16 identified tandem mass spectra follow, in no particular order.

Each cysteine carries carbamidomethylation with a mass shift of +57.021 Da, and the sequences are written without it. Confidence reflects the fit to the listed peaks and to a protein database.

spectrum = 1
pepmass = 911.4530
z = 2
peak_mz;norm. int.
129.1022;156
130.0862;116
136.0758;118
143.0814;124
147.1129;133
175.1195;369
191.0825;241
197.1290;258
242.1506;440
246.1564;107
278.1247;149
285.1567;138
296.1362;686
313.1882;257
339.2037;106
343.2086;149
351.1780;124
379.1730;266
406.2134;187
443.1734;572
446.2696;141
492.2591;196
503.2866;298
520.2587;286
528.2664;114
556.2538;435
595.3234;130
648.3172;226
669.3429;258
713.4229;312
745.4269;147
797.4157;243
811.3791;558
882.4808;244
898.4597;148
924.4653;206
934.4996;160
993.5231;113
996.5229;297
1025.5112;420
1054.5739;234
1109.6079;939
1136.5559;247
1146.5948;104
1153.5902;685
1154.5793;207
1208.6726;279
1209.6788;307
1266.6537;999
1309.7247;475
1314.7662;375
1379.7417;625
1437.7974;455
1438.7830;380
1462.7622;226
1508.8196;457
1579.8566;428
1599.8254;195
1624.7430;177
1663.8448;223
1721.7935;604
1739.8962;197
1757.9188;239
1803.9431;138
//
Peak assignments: y1 +K (147.1129); y3 +CV (406.2134); y4 +N (520.2587); y5 +Q (648.3172); y6 +Y (811.3791); y7 +L (924.4653); y8 +T (1025.5112); y10 +LQ (1266.6537); y11 +I (1379.7417); y13 +HM(ox) (1663.8448); b3 +TGH (296.1362); b4 +M(ox) (443.1734); b5 +I (556.2538); b6 +L (669.3429); b8 +QT (898.4597); y1-H2O (129.1022); y1-NH3 (130.0862); y9-NH3 (1136.5559); b3-H2O (278.1247); b4-CH4SO (379.1730); b5-CH4SO (492.2591); b9-H2O (993.5231); a5 (528.2664); imm Y (136.0758)
Ranked matches:
1. TGHM(ox)ILQTLYQNCVK (0.99)
PTMs: oxidation on M4
Chemical formula: C78H128N22O24S2
Share of listed intensity explained: 40%
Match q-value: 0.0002
Neutral mass: 1820.891 Da

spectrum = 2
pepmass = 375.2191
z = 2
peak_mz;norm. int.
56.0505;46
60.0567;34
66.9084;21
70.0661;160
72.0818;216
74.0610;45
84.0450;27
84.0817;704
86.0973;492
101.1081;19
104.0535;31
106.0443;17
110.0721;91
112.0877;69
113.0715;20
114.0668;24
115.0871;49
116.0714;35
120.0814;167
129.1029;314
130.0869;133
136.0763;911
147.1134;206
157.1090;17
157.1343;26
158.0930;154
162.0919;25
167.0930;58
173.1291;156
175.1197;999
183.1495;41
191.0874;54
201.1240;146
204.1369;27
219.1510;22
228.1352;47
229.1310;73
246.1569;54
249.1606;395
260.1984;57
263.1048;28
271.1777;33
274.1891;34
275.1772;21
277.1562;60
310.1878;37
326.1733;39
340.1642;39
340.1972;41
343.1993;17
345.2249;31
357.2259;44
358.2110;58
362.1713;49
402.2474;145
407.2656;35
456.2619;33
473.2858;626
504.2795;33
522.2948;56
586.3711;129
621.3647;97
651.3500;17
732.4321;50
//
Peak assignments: y1 +R (175.1197); y2 +A (246.1569); y3 +V (345.2249); y4 +G (402.2474); y5 +A (473.2858); y6 +L (586.3711); b2 +YL (277.1562); b5 +AGV (504.2795); y1-H2O (157.1090); y1-NH3 (158.0930); y2-NH3 (229.1310); y5-NH3 (456.2619); a2 (249.1606); int. AGV (228.1352); imm V (72.0818); imm L/I (86.0973); imm R-NH3 (112.0877); imm Y (136.0763)
Ranked matches:
1. YLAGVAR (0.99)
PTMs: none
Chemical formula: C34H56N10O9
Share of listed intensity explained: 57%
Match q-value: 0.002
Neutral mass: 748.424 Da

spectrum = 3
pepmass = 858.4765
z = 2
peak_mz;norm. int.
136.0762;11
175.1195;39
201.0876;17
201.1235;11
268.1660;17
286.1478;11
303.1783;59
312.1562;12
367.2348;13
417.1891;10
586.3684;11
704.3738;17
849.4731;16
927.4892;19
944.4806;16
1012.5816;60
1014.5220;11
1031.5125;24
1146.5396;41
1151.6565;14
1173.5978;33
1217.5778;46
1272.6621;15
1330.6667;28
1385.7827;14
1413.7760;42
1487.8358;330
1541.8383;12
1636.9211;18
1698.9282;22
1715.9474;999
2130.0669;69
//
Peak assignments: y1 +R (175.1195); y2 +Q (303.1783); y9 (1012.5816); y13 (1487.8358); b6 (704.3738); b13 (1413.7760); b14 +Q (1541.8383); y10-NH3 (1151.6565); a2 (201.1235); a13 (1385.7827); prec-H2O²⁺ (849.4731); prec (1715.9474); imm Y (136.0762)
Ranked matches:
1. LDGYVRPLLAVSEQR (0.90)
PTMs: none
Chemical formula: C76H126N22O23
Share of listed intensity explained: 79%
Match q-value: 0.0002
Neutral mass: 1714.938 Da

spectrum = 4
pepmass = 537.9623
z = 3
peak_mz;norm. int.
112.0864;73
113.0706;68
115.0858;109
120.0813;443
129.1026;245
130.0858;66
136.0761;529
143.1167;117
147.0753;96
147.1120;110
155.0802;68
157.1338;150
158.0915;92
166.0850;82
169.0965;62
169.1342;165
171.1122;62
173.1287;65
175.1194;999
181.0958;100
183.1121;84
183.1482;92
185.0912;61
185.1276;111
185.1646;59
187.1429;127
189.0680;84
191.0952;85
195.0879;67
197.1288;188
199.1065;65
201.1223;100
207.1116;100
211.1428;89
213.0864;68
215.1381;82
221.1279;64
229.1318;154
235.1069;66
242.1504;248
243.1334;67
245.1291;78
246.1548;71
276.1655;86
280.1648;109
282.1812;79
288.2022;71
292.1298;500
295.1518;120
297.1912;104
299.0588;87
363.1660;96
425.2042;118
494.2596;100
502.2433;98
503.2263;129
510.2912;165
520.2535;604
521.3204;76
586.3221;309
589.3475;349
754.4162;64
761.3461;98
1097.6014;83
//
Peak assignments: y2 +AG (147.0753); b6 (586.3221); b8 +PA (754.4162); b11 +PFV (1097.6014); imm F (120.0813)
Ranked matches:
1. KLASADPAPFVPVTAAG (0.90)
PTMs: none
Chemical formula: C74H118N18O22
Share of listed intensity explained: 11%
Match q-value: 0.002
Neutral mass: 1610.865 Da

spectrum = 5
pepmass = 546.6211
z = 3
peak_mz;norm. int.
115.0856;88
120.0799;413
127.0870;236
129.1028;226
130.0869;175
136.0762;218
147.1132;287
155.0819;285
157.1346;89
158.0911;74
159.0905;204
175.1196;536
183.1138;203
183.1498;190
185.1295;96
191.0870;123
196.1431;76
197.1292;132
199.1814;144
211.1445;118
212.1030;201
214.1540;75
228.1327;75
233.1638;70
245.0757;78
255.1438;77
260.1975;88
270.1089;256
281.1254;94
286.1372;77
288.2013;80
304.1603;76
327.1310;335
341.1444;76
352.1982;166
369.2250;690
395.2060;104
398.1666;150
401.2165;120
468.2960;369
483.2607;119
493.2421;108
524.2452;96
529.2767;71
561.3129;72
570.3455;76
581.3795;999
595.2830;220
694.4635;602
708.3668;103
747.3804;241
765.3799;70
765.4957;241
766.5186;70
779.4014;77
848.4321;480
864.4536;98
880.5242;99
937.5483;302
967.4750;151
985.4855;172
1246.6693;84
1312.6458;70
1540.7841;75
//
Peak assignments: y1 +R (175.1196); y3 +YG (395.2060); y4 +E (524.2452); y5 +A (595.2830); y6 +L (708.3668); y7 +A (779.4014); y1-NH3 (158.0911); imm Y (136.0762)
Ranked matches:
1. TTSTINLGAALAEYGR (0.90)
PTMs: none
Chemical formula: C70H116N20O25
Share of listed intensity explained: 12%
Neutral mass: 1636.841 Da

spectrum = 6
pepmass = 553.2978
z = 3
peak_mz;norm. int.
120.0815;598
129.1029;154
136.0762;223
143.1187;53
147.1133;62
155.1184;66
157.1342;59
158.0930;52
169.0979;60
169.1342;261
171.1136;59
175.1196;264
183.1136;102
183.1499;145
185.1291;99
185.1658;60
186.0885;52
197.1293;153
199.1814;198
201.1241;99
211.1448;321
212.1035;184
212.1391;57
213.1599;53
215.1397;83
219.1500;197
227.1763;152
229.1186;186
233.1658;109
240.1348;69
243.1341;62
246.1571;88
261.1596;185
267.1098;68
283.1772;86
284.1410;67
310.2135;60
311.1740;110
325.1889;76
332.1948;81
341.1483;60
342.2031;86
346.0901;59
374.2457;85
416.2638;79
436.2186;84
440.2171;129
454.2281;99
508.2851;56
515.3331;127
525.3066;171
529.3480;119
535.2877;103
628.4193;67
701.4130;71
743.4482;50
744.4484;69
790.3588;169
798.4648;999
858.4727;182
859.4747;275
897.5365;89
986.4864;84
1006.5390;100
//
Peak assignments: y1 +K (147.1133); y2 +N (261.1596); y3 +A (332.1948); y7 (790.3588); y9 +PV (986.4864); b2 +II (227.1763); b3 +F (374.2457); y1-H2O (129.1029); y8-H2O²⁺ (436.2186); a2 (199.1814); imm F (120.0815)
Ranked matches:
1. IIFLGQPVDDDIANK (0.99)
PTMs: none
Chemical formula: C75H120N18O24
Share of listed intensity explained: 22%
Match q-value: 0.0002
Neutral mass: 1656.872 Da

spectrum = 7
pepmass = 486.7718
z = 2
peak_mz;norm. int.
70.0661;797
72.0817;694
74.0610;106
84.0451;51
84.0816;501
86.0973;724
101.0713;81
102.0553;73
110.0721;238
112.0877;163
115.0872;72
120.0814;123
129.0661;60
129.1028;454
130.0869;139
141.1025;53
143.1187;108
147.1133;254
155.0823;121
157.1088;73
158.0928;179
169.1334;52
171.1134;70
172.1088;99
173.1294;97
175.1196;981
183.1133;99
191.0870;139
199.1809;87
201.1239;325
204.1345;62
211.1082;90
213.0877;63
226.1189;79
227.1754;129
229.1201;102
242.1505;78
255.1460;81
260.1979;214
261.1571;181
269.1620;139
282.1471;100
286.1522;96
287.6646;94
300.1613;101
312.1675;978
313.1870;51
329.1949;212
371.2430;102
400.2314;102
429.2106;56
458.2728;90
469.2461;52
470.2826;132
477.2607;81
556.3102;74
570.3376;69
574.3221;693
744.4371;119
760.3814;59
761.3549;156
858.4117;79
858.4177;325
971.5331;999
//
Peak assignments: y1 +K (147.1133); y5 (477.2607); y6 +P (574.3221); y6²⁺ (287.6646); y8 +AV (744.4371); b2 +EV (229.1201); b3 +A (300.1613); y1-H2O (129.1028); y1-NH3 (130.0869); y6-H2O (556.3102); b2-H2O (211.1082); b3-H2O (282.1471); a1 (102.0553); a2 (201.1239); int. PGA (226.1189); imm P (70.0661); imm V (72.0817); imm T (74.0610); imm E-H2O (84.0451); imm K-NH3 (84.0816)
Ranked matches:
1. EVAVPGATTK (0.99)
PTMs: none
Chemical formula: C42H73N11O15
Share of listed intensity explained: 38%
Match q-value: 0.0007
Neutral mass: 971.529 Da

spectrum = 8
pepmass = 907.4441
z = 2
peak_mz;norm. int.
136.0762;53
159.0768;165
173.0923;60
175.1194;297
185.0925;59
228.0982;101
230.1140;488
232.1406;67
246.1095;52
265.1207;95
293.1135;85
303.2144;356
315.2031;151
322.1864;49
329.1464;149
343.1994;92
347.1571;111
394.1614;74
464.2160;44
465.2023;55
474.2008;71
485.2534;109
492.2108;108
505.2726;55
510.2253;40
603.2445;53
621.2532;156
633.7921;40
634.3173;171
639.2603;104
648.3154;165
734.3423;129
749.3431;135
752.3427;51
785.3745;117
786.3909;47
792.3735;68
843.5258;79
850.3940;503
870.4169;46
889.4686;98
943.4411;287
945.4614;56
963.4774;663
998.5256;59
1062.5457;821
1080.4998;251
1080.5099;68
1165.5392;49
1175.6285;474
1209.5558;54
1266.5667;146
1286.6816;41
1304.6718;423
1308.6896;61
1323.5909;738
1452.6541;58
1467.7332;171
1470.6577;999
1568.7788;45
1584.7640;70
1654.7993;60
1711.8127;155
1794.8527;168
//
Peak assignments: y1 +R (175.1194); y2 +K (303.2144); y4 +SD (505.2726); y5 +E (634.3173); y6 +D (749.3431); y7 +T (850.3940); y8 +I (963.4774); y9 +V (1062.5457); y10 +I (1175.6285); y11 +E (1304.6718); y12 +Y (1467.7332); y13 +T (1568.7788); b3 +SSA (246.1095); b4 +T (347.1571); b5 +Y (510.2253); b6 +E (639.2603); b7 +I (752.3427); y8-H2O (945.4614); b3-H2O (228.0982); b4-H2O (329.1464); b5-H2O (492.2108); b6-H2O (621.2532); b7-H2O (734.3423); int. SA (159.0768); int. AT (173.0923); int. TY (265.1207); int. YE (293.1135); int. TYE (394.1614); int. ATYE (465.2023); imm Y (136.0762)
Ranked matches:
1. SSATYEIVITDESDKR (0.98)
PTMs: none
Chemical formula: C76H124N20O31
Share of listed intensity explained: 53%
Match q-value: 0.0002
Neutral mass: 1812.874 Da

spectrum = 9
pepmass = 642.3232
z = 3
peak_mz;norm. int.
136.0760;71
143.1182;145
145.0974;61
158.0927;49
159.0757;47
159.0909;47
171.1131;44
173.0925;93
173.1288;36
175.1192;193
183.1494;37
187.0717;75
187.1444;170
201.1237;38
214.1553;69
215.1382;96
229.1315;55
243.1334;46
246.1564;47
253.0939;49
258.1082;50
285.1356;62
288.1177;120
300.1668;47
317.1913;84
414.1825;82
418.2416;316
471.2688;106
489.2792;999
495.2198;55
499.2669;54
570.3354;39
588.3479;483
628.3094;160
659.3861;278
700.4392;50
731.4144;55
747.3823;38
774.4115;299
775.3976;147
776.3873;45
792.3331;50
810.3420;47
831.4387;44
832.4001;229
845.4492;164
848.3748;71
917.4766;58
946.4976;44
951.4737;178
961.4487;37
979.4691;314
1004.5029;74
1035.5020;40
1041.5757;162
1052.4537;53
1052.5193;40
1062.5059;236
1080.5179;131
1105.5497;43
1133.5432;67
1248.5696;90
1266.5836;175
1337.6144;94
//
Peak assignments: y1 +R (175.1192); y2 +A (246.1564); y3 +A (317.1913); y4 +T (418.2416); y5 +A (489.2792); y6 +V (588.3479); y7 +A (659.3861); y8 +D (774.4115); y9 +A (845.4492); y10 +T (946.4976); b2 +TL (215.1382); b4 +FH (499.2669); b5 +E (628.3094); b7 +FG (832.4001); b8 +F (979.4691); b9 +T (1080.5179); b11 +AD (1266.5836); b12 +A (1337.6144); y1-NH3 (158.0927); y2-NH3 (229.1315); y3-NH3 (300.1668); y5-H2O (471.2688); y6-H2O (570.3354); b9-H2O (1062.5059); b10-H2O (1133.5432); b11-H2O (1248.5696); a2 (187.1444); a8 (951.4737); a9 (1052.5193); int. AV-CO (143.1182); int. TA-CO (145.0974); int. AD-CO (159.0757); int. AV (171.1131); int. TA (173.0925); int. AD (187.0717); int. ADA (258.1082); int. FH (285.1356); int. TAD (288.1177)
Ranked matches:
1. TLFHEFGFTADAVATAAR (0.99)
PTMs: none
Chemical formula: C88H129N23O26
Share of listed intensity explained: 79%
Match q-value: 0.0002
Neutral mass: 1923.948 Da

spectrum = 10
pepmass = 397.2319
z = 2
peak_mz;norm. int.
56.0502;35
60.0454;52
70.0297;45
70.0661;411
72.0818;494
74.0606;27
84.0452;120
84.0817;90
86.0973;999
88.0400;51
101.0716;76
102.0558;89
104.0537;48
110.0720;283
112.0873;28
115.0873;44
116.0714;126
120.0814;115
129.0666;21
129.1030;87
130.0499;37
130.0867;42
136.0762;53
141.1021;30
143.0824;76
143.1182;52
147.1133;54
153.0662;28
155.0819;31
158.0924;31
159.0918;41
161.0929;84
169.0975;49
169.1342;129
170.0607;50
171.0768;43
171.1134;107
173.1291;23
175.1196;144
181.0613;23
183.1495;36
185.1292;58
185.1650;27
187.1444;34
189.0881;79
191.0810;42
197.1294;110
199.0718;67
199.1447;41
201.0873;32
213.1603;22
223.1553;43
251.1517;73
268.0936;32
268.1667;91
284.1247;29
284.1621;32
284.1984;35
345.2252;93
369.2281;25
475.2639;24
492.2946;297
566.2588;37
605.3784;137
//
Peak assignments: y1 +R (175.1196); y3 +GL (345.2252); y4 +F (492.2946); y5 +I (605.3784); b2 +ST (189.0881); y1-NH3 (158.0924); y4-NH3 (475.2639); b2-H2O (171.0768); b3-H2O (284.1621); a1 (60.0454); a2 (161.0929); imm T (74.0606); imm L/I (86.0973); imm R-NH3 (112.0873); imm F (120.0814)
Ranked matches:
1. STIFGLR (0.85)
PTMs: none
Chemical formula: C36H60N10O10
Share of listed intensity explained: 37%
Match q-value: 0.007
Neutral mass: 792.449 Da

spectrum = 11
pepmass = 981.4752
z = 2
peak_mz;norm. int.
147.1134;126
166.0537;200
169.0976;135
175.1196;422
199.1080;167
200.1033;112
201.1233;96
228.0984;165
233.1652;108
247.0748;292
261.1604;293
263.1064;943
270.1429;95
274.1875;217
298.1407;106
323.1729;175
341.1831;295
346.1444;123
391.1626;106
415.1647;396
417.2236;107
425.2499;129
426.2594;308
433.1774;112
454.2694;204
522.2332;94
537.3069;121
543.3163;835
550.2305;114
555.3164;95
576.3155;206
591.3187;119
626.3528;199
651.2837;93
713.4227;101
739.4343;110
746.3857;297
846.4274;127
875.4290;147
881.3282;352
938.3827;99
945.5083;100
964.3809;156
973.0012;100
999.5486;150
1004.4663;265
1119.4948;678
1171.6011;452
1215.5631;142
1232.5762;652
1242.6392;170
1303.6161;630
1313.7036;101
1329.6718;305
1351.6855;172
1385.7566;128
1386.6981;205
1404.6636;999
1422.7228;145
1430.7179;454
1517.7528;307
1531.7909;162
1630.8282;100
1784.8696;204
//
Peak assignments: y1 +K (147.1134); y5 (543.3163); y7 +GL (713.4227); y10 +ANT (999.5486); y12 +GD (1171.6011); y13 +A (1242.6392); y14 +S (1329.6718); y15 +T (1430.7179); b2 +MD (247.0748); b3 +V (346.1444); b4 +S (433.1774); b4-H2O (415.1647); int. PEA (298.1407)
Ranked matches:
1. MDVSVTSAGDANTGLPEAVK (0.99)
PTMs: none
Chemical formula: C81H136N22O32S
Share of listed intensity explained: 24%
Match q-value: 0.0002
Neutral mass: 1960.936 Da

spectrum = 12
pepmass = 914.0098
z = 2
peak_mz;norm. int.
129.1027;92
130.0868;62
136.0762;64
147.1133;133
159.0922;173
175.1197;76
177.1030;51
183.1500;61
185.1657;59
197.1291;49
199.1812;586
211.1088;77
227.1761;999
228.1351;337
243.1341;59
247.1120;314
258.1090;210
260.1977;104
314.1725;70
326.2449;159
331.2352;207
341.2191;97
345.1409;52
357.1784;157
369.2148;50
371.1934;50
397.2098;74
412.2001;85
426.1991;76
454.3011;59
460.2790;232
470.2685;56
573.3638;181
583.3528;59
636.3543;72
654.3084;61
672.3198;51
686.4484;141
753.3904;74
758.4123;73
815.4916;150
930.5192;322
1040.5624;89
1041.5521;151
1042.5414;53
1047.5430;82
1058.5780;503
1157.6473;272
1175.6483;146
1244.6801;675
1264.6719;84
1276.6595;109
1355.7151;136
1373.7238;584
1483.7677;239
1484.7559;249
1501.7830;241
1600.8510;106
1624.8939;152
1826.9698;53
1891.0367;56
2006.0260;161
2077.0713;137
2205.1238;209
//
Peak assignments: y1 +K (147.1133); y2 +L (260.1977); y3 +A (331.2352); y4 +E (460.2790); y5 +L (573.3638); y6 +L (686.4484); y7 +E (815.4916); y8 +D (930.5192); y9 +Q (1058.5780); y10 +V (1157.6473); y11 +S (1244.6801); y12 +E (1373.7238); y13 +Q (1501.7830); y14 +V (1600.8510); b2 +LL (227.1761); b3 +V (326.2449); b4 +Q (454.3011); b5 +E (583.3528); y1-H2O (129.1027); y1-NH3 (130.0868); y9-H2O (1040.5624); y9-NH3 (1041.5521); y12-H2O (1355.7151); y13-H2O (1483.7677); y13-NH3 (1484.7559); a2 (199.1812); int. VQ (228.1351); int. EL (243.1341); int. QE (258.1090); int. LEA (314.1725); int. LVQ (341.2191); int. QES (345.1409); int. VQE (357.1784)
Ranked matches:
1. LLVQESVQDELLEALK (0.99)
PTMs: none
Chemical formula: C81H139N19O28
Share of listed intensity explained: 73%
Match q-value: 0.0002
Neutral mass: 1826.005 Da

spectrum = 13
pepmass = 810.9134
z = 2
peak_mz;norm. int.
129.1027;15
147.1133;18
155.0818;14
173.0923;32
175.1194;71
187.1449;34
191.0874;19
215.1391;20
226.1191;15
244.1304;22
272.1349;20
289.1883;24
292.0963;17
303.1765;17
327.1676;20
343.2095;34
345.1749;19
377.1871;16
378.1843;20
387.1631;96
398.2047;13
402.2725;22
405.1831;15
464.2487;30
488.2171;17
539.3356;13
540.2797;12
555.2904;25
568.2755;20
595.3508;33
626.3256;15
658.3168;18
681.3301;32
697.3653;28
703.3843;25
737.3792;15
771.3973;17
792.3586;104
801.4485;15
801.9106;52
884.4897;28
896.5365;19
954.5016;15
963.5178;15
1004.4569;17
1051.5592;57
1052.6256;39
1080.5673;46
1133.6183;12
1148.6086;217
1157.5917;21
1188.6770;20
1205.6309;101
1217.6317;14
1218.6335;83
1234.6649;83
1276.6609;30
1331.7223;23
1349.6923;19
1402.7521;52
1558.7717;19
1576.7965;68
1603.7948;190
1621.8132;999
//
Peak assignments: y1 +R (175.1194); y4 +TST (464.2487); y9 (963.5178); y11 +AV (1133.6183); y12 +T (1234.6649); y13 +D (1349.6923); b2 +RD (272.1349); b3 +D (387.1631); b4 +T (488.2171); b6 +AV (658.3168); b7 +L (771.3973); b8 +I (884.4897); b11 +SGE (1157.5917); y12-NH3 (1217.6317); b9-NH3 (954.5016); prec-H2O²⁺ (801.9106)
Ranked matches:
1. RDDTAVLISGETSTR (0.98)
PTMs: none
Chemical formula: C65H113N21O27
Share of listed intensity explained: 16%
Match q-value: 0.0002
Neutral mass: 1619.812 Da
Probable co-eluting peptide: TAATAGPPGTVAAPDAPR [z=2] - b2 (173.0923); b3 (244.1304); y3 (343.2095); b4 (345.1749); y5 (555.2904); y6 (626.3256); y7 (697.3653); y11 (1051.5592); y12 (1148.6086); y13 (1205.6309); y14 (1276.6609)

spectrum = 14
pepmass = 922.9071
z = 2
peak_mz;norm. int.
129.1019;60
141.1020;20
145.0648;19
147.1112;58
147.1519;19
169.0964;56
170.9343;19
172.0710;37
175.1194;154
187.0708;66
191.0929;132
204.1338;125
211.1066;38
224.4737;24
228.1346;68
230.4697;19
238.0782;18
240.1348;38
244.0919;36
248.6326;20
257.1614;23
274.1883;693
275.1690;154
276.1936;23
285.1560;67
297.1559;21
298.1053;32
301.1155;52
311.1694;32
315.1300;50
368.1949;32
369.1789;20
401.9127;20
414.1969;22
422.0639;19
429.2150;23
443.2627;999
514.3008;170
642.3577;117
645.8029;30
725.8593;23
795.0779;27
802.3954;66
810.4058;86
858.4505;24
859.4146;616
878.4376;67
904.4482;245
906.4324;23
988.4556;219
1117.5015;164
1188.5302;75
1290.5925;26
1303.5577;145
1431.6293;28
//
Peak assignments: y1 +K (147.1112); y2 +G (204.1338); y3 +A (275.1690); y5 +PA (443.2627); y6 +A (514.3008); y8 +GA (642.3577); y9 +C (802.3954); y10 +G (859.4146); y11 +E (988.4556); y12 +E (1117.5015); y13 +A (1188.5302); y14 +D (1303.5577); y15 +Q (1431.6293); b2 +LN (228.1346); b3 +G (285.1560); b4 +E (414.1969); y1-H2O (129.1019); b2-NH3 (211.1066); a3 (257.1614); int. AP-CO (141.1020); int. AP (169.0964); int. NG (172.0710); int. GE (187.0708); int. AAP (240.1348); int. QD (244.0919); int. GAAP (297.1559); int. NGE (301.1155); int. AAPA (311.1694); int. GEQ (315.1300)
Ranked matches:
1. LNGEQDAEEGCGAAPAAGK (0.99)
PTMs: only the fixed ones
Chemical formula: C73H117N23O31S
Share of listed intensity explained: 66%
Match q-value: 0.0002
Neutral mass: 1843.800 Da

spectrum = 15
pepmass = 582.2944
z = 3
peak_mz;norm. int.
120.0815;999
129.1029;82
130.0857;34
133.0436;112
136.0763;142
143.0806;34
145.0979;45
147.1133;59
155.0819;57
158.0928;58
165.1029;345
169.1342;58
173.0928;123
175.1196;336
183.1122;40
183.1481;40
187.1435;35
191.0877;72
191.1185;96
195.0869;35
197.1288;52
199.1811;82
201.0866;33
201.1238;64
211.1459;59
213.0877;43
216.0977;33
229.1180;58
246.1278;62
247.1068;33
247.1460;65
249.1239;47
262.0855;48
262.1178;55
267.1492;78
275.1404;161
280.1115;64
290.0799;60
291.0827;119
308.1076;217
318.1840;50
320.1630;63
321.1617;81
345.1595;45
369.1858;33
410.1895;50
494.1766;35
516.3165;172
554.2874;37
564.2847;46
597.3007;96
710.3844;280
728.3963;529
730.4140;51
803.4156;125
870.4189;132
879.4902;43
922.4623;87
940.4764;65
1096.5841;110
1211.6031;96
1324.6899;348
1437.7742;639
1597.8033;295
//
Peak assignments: y1 +R (175.1196); y4 +LLD (516.3165); y6 +PD (728.3963); y8 +PD (940.4764); y9 +R (1096.5841); y10 +D (1211.6031); y11 +L (1324.6899); y12 +L (1437.7742); y13 +C (1597.8033); b2 +FC (308.1076); y1-NH3 (158.0928); y6-H2O (710.3844); y8-H2O (922.4623); y10-H2O²⁺ (597.3007); a2 (280.1115); int. LD-CO (201.1238); int. PD (213.0877); int. LD (229.1180); int. PDLLD (554.2874); imm F (120.0815); imm C(cam) (133.0436)
Ranked matches:
1. FCLLDRPDPDLLDR (0.99)
PTMs: only the fixed ones
Chemical formula: C76H121N21O24S
Share of listed intensity explained: 61%
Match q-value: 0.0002
Neutral mass: 1743.861 Da

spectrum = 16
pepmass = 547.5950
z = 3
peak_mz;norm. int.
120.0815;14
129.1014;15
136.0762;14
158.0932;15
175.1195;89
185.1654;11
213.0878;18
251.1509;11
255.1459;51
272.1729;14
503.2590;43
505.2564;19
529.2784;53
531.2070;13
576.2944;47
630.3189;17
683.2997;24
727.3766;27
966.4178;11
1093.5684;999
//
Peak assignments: y1 +R (175.1195); y4 +AVC (505.2564); y5 +A (576.2944); b2 +HL (251.1509); b6 (683.2997); b9 +PDA (966.4178); y1-NH3 (158.0932)
Ranked matches:
1. HLTDTDPDAVAAVCR (0.90)
PTMs: only the fixed ones
Chemical formula: C67H109N21O25S
Share of listed intensity explained: 14%
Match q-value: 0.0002
Neutral mass: 1639.763 Da

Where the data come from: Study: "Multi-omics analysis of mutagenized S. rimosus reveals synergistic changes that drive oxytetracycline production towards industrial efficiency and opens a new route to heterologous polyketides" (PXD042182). This one is from Streptomyces rimosus subsp. rimosus. The proteins underwent trypsin digestion. Acquisition was done on Q Exactive HF. Charge deconvolution was applied to those fragments whose charge was readable.